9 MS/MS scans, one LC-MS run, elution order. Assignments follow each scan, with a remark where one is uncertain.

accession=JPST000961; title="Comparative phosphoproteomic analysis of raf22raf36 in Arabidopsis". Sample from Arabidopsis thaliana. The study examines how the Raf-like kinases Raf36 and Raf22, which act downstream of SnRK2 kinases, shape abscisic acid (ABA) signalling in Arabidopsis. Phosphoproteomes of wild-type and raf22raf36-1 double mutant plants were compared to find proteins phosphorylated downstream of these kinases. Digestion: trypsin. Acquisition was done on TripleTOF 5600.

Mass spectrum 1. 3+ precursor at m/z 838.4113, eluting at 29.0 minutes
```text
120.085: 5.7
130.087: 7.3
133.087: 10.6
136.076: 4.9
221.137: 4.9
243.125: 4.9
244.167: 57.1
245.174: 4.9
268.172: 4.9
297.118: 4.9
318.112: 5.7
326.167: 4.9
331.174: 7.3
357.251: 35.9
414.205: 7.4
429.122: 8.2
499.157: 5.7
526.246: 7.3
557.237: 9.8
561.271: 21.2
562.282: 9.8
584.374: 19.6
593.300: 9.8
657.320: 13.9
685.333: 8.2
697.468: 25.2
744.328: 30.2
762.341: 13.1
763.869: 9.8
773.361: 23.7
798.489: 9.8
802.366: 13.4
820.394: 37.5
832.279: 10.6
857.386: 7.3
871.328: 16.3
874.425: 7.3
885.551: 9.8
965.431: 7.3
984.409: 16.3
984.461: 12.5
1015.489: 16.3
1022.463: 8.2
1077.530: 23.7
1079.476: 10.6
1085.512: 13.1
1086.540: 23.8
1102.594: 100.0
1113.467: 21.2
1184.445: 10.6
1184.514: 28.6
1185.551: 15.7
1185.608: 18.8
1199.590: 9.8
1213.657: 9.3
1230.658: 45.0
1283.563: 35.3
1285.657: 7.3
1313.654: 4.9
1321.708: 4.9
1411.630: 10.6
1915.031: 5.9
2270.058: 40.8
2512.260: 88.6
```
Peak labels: {"y1-NH3": 130.087, "y2": 244.167, "y2 iso1": 245.174, "int. PDI": 326.167, "y3": 357.251, "b4-H3PO4": 414.205, "int. SS[+79.9663]FP": 499.157, "int. PDIEA": 526.246, "b9++": 557.237, "b5-H3PO4": 561.271, "b5-H3PO4 iso1": 562.282, "y5": 584.374, "b11-H3PO4++": 593.300, "b12-H3PO4++": 657.320, "y6": 697.468, "b7-H3PO4": 773.361, "y7": 798.489, "b7": 871.328, "y8": 885.551, "b17++": 965.431, "b8": 984.409, "b9-H3PO4": 1015.489, "b18++": 1022.463, "b10-H3PO4": 1086.540, "y10": 1102.594, "b9": 1113.467, "b10": 1184.514, "b11-H3PO4": 1185.608, "y11-NH3": 1213.657, "y11": 1230.658, "b11": 1283.563, "b12-H3PO4": 1313.654, "b12": 1411.630, "b20": 2270.058}
Likeliest peptide: RTSS[+79.9663]FPDIEAVQGC[+57.0215]STLNLLPK
Confidence: 0.50
Alternative assignments: RTS[+79.9663]SFPDIEAVQGC[+57.0215]STLNLLPK (confidence 0.30); RT[+79.9663]SSFPDIEAVQGC[+57.0215]STLNLLPK (confidence 0.15)
The doubt is over which residue is modified.
Observed mass: 2512.212 Da

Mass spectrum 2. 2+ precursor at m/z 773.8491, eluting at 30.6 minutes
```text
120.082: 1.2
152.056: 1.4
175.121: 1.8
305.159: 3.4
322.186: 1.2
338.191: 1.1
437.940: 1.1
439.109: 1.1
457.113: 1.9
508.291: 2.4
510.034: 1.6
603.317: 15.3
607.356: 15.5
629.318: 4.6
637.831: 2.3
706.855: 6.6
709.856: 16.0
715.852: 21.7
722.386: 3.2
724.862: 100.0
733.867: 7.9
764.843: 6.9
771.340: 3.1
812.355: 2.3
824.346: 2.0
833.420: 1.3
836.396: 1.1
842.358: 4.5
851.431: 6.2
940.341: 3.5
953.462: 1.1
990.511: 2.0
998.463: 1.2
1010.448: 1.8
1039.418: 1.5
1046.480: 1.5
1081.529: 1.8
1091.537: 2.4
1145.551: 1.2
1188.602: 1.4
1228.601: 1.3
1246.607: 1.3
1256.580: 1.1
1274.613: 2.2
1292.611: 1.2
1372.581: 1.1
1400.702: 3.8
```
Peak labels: {"imm(F)": 120.082, "y1": 175.121, "y2-NH3": 305.159, "y2": 322.186, "y4": 508.291, "y10++": 603.317, "y5": 607.356, "y11-H2O++": 637.831, "y6": 722.386, "parent-H3PO4++": 724.862, "parent-H2O++": 764.843, "y7-H2O": 833.420, "b8-H3PO4": 842.358, "y7": 851.431, "b8": 940.341, "y8-NH3": 990.511, "b9": 1039.418, "y9-NH3": 1091.537, "y10-NH3": 1188.602, "b12-H3PO4": 1274.613, "b12": 1372.581}
Likeliest peptide: S[+79.9663]SSPTREDVSVFR
Confidence: 0.40
Alternative assignments: SSS[+79.9663]PTREDVSVFR (confidence 0.30); SS[+79.9663]SPTREDVSVFR (confidence 0.25)
The doubt is over which residue is modified.
Observed mass: 1545.684 Da

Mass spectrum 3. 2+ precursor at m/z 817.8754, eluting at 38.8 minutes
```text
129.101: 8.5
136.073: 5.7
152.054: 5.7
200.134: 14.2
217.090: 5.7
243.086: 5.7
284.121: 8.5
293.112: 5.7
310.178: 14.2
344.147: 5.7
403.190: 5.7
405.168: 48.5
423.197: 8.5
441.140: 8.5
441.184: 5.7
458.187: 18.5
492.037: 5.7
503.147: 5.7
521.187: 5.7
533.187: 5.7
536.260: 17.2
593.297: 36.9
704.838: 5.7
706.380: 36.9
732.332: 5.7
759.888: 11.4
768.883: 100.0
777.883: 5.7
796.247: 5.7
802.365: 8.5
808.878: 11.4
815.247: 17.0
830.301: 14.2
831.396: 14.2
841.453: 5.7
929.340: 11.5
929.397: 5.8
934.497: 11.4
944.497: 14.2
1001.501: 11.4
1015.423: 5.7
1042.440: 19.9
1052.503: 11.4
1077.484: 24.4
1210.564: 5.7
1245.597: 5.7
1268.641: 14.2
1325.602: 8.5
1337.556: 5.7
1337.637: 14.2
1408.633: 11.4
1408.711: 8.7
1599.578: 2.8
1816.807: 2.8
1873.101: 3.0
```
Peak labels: {"y1-H2O": 129.101, "b2": 200.134, "int. GPE": 284.121, "int. YE": 293.112, "y2": 310.178, "b5-NH3": 521.187, "y4": 536.260, "y5": 593.297, "y13-H3PO4++": 704.838, "y6": 706.380, "b7-H3PO4": 732.332, "parent-H3PO4++": 768.883, "parent-H2O++": 808.878, "b7": 830.301, "b8-H3PO4": 831.396, "b8": 929.397, "y8": 934.497, "b9-H3PO4": 944.497, "b10-H3PO4": 1001.501, "b9": 1042.440, "y11": 1268.641, "b12": 1325.602, "y12-H3PO4": 1337.637, "y13-H3PO4": 1408.711}
Likeliest peptide: KAS[+79.9663]GNYEVLGPEYK
Confidence: 0.99
Mods: phosphorylation on S3 | Calculated monoisotopic mass: 1633.7389 Da | Cleavages seen: 8 of 13 | Observed mass: 1633.736 Da

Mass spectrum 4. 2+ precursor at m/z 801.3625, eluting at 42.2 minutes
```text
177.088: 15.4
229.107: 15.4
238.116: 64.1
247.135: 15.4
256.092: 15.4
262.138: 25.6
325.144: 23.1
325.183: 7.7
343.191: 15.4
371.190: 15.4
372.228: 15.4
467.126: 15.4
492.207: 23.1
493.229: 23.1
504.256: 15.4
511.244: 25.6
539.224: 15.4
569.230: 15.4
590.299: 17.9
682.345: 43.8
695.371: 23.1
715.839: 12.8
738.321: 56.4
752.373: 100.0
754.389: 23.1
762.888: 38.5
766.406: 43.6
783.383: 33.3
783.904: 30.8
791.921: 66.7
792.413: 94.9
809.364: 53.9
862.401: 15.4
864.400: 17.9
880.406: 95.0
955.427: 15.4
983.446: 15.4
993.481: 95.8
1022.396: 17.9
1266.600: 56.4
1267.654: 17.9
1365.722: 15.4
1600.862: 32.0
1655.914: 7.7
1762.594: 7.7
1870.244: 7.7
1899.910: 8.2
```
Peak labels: {"b3-H3PO4": 238.116, "y2": 262.138, "b4-H3PO4": 325.144, "int. PSSV": 371.190, "y4": 492.207, "b6-H3PO4": 511.244, "y11++": 590.299, "y13++": 682.345, "b8-H3PO4": 695.371, "y6": 738.321, "parent-H3PO4++": 752.373, "b9-H3PO4": 766.406, "y7": 809.364, "y8-H2O": 862.401, "b9": 864.400, "y8": 880.406, "y9": 993.481, "y12": 1266.600}
Likeliest peptide: S[+79.9663]APSSVLAAFVDDDK
Confidence: 0.98
Mods: phosphorylation on S1 | Calculated monoisotopic mass: 1600.7022 Da | Cleavages seen: 9 of 14 | Observed mass: 1600.710 Da

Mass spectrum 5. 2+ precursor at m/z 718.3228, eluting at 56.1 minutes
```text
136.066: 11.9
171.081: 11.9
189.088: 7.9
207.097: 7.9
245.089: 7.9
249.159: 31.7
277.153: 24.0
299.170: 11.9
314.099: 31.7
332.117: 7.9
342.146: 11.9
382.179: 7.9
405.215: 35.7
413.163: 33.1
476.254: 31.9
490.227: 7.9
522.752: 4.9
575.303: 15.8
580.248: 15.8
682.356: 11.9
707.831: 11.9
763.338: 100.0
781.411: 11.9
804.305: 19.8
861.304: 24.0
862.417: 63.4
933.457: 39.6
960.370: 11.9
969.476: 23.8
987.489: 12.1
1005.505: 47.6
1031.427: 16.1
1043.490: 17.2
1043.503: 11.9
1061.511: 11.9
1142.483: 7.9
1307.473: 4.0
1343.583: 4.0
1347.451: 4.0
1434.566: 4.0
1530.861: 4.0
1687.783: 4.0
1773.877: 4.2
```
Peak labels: {"a2": 249.159, "b2": 277.153, "int. QAV": 299.170, "y9-H3PO4++": 382.179, "b3": 405.215, "b4": 476.254, "y6": 490.227, "b5": 575.303, "y12++": 580.248, "y9-H3PO4": 763.338, "y8": 804.305, "y9": 861.304, "y10-H3PO4": 862.417, "y11-H3PO4": 933.457, "y10": 960.370, "y11": 1031.427, "y12-H3PO4": 1061.511, "y12-NH3": 1142.483}
Likeliest peptide: YLQAVGS[+79.9663]FGGGGSR
Confidence: 0.85
Mods: phosphorylation on S7 | Calculated monoisotopic mass: 1434.6293 Da | Cleavages seen: 6 of 13 | Observed mass: 1434.631 Da

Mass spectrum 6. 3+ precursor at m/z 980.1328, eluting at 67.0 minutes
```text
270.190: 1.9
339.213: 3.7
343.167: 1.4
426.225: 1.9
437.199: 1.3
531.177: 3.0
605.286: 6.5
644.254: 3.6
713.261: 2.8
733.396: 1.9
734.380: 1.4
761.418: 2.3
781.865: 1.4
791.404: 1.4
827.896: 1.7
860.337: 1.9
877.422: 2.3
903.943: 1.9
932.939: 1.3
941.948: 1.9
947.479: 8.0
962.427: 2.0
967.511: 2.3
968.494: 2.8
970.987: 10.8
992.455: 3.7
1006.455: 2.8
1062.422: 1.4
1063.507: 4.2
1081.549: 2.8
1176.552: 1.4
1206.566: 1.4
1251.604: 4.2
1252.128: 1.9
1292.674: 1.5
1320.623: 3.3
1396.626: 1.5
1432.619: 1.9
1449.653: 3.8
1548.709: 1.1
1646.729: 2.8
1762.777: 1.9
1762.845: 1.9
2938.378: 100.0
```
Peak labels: {"b2": 270.190, "b3-H3PO4": 339.213, "int. VEN": 343.167, "b3": 437.199, "y7": 877.422, "parent-H3PO4+++": 947.479, "b10": 992.455, "y8": 1006.455, "b11": 1063.507, "b12": 1176.552, "y10": 1206.566, "y24++": 1251.604, "b14-H3PO4": 1292.674, "y11": 1320.623, "b26++": 1396.626, "y12-NH3": 1432.619, "y12": 1449.653, "y13": 1548.709, "y14-NH3": 1646.729, "y15": 1762.777, "parent": 2938.378}
Likeliest peptide: RLS[+79.9663]PGSSVGAAIVDVENSLESDERENK
Confidence: 0.90
Mods: phosphorylation on S3 | Calculated monoisotopic mass: 2937.3717 Da | Cleavages seen: 12 of 26 | Observed mass: 2937.377 Da

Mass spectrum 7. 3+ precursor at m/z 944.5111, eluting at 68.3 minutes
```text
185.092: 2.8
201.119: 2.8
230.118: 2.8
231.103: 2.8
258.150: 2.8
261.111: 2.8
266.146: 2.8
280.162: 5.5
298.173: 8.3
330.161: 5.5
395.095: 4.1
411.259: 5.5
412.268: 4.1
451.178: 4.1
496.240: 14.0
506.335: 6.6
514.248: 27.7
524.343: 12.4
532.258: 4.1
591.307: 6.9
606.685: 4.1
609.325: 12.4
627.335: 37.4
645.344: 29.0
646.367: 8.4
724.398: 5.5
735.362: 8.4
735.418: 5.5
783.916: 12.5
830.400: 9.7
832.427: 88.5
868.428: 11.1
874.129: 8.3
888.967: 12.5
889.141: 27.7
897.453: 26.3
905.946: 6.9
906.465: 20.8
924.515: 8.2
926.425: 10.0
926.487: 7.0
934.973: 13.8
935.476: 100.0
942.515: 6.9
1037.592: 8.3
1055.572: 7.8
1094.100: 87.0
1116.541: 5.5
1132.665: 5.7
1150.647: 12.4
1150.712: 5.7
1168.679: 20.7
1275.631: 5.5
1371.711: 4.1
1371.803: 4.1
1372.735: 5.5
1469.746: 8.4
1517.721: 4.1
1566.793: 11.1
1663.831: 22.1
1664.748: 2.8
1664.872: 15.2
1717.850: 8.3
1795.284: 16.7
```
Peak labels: {"int. PS": 185.092, "b2": 201.119, "y2-NH3": 258.150, "y5-NH3++": 266.146, "int. IPS-H2O": 280.162, "int. IPS": 298.173, "b3": 330.161, "int. IPSI": 411.259, "b5-H2O": 514.248, "int. PSIIL": 524.343, "b5": 532.258, "b6-H2O": 627.335, "b6": 645.344, "b7-H2O": 724.398, "y14++": 735.362, "y15++": 783.916, "y16++": 832.427, "y17++": 888.967, "b9-H2O": 924.515, "b9": 942.515, "b10-H2O": 1037.592, "b10": 1055.572, "y21++": 1094.100, "y22++": 1150.647, "b11": 1168.679, "y12": 1275.631, "y14-H3PO4": 1371.803, "y13": 1372.735, "y14": 1469.746, "y15": 1566.793, "y16": 1663.831}
Likeliest peptide: SIETTIPSIILPPPPPGPLS[+79.9663]PVTTAQK
Confidence: 0.70
Alternative assignments: SIETTIPSIILPPPPPGPLSPVTT[+79.9663]AQK (confidence 0.10); SIETTIPSIILPPPPPGPLSPVT[+79.9663]TAQK (confidence 0.10)
The doubt is over which residue is modified.
Observed mass: 2830.511 Da

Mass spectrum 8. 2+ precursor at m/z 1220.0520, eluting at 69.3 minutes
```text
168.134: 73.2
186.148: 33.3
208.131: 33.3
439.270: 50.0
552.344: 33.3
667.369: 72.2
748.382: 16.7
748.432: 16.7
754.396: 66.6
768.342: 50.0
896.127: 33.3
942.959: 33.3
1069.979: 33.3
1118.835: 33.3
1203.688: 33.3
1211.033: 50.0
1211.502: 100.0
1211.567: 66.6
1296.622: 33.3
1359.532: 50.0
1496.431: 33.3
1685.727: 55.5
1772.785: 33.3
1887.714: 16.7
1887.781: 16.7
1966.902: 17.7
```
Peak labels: {"b4": 439.270, "b5": 552.344, "b6": 667.369, "b7": 754.396, "y6": 768.342, "parent-H2O++": 1211.033, "parent-NH3++": 1211.567, "b12": 1296.622, "y12": 1359.532, "y15": 1685.727, "y16": 1772.785, "y17": 1887.781}
Likeliest peptide: LPLDIDSPTQSENSSSSQQT[+79.9663]PK
Confidence: 0.65
Alternative assignments: LPLDIDSPTQSENSSSS[+79.9663]QQTPK (confidence 0.10); LPLDIDSPTQSENSSS[+79.9663]SQQTPK (confidence 0.05); LPLDIDSPTQSENSS[+79.9663]SSQQTPK (confidence 0.05)
The doubt is over which residue is modified.
Observed mass: 2438.089 Da

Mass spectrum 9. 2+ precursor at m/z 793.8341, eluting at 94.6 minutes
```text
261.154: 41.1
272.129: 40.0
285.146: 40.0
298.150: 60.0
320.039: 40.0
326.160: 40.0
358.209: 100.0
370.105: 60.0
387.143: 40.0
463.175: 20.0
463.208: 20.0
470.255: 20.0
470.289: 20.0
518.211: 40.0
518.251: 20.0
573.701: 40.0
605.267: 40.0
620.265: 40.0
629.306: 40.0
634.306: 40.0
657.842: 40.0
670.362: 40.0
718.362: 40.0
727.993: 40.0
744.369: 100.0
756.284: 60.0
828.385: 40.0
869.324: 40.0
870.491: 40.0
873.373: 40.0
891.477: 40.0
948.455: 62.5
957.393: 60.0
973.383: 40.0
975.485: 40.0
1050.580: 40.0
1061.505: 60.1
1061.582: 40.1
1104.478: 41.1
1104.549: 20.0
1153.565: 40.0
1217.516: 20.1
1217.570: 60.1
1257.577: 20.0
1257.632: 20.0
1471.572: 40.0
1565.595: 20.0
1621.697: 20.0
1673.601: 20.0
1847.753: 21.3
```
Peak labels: {"y3-H3PO4": 272.129, "y3": 370.105, "b5": 605.267, "b6": 718.362, "b7-H2O": 828.385, "y7": 869.324, "b9": 1104.478, "b10-CH4SO": 1153.565, "b10": 1217.570, "b12": 1471.572}
Likeliest peptide: M[+15.9949]SQLELQEELSS[+79.9663]P
Confidence: 0.80
Alternative assignments: M[+15.9949]SQLELQEELS[+79.9663]SP (confidence 0.05)
The doubt is over which residue is modified.
Observed mass: 1585.654 Da